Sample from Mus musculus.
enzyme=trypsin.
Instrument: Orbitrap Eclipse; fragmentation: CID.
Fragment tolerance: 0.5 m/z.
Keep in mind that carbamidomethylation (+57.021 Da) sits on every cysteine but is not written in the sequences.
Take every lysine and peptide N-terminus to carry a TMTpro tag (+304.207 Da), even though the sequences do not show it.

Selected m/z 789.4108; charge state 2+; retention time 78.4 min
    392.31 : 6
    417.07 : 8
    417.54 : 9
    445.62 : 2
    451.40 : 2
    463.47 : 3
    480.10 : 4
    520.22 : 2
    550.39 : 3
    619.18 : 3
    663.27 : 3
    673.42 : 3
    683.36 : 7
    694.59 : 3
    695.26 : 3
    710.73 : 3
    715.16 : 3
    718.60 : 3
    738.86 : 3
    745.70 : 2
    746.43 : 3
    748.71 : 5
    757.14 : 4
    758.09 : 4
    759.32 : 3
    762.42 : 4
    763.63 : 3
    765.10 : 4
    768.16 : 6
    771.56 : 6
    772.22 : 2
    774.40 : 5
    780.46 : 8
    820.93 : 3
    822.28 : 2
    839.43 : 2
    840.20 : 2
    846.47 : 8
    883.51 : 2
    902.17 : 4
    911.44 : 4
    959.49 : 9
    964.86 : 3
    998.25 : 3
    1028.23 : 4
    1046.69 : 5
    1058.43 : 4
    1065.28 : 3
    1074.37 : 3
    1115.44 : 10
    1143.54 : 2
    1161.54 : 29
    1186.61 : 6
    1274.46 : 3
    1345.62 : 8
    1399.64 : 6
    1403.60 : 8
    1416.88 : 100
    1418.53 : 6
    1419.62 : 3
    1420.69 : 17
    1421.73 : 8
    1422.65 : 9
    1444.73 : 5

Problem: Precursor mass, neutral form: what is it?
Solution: Evaluating 2 × (m/z − 1.00728) gives 1576.807 Da.

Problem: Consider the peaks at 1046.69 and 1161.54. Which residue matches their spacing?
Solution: gap=114.85; residue=aspartate (D); residue mass=115.03

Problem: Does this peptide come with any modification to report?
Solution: Nope.

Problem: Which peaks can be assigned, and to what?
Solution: 392.31 b1, 417.54 y3, 463.47 b2, 520.22 b3, 619.18 y5, 683.36 b4, 780.46 parent-H2O++, 846.47 b5, 959.49 b6, 1046.69 b7, 1058.43 y8, 1115.44 y9, 1143.54 b8-H2O, 1161.54 b8, 1186.61 y10, 1403.60 b10

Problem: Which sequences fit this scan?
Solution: SAGYYLSDLER (0.99)